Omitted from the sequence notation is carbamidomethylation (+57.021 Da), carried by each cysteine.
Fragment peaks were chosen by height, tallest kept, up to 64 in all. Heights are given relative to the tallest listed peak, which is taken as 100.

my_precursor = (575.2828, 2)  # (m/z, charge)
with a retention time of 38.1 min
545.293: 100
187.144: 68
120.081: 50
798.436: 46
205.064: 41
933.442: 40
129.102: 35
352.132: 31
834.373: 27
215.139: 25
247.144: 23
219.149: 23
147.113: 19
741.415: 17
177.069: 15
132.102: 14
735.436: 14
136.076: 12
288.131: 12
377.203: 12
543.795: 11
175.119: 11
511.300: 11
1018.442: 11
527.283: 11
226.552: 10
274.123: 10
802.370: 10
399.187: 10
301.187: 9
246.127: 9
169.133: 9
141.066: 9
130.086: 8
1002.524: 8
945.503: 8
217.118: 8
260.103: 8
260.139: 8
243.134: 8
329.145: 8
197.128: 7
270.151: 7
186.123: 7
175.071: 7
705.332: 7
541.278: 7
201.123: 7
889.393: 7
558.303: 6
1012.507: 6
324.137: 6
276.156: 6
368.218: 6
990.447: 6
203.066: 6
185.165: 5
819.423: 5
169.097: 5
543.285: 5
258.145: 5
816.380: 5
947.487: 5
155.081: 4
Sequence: M[Oxidation]GFGPVPATEK
P(correct): 99%
Modifications: oxidation on M1
Monoisotopic mass: 1148.5536 Da
Error: -2.2 ppm
From protein: Acetyl-CoA acetyltransferase (Ferpe_0219, H9UA27)
Neutral mass: 1148.551 Da
Peak annotations:
y1: 147.113
y2: 276.156
y3: 377.203
y5: 545.293
y7: 741.415
y8: 798.436
y9: 945.503
y10: 1002.524
b2: 205.064
b3: 352.132
y1-H2O: 129.102
y1-NH3: 130.086
y2-H2O: 258.145
y5-H2O: 527.283
b2-CH4SO: 141.066
b6-CH4SO: 541.278
a2: 177.069
a3: 324.137
precursor-CH4SO++: 543.285
internal GP: 155.081
internal PA: 169.097
internal PV-CO: 169.133
internal PV: 197.128
internal PATE: 399.187
F immonium: 120.081

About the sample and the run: Species of origin: Fervidobacterium pennivorans DSM 9078. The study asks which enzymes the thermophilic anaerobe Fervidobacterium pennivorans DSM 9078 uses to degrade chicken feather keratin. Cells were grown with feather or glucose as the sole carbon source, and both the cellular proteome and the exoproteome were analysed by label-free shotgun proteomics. Sample conditions: strain: DSM 9078; genome: CP003260. Protease: trypsin. MS instrument: Orbitrap Exploris 480.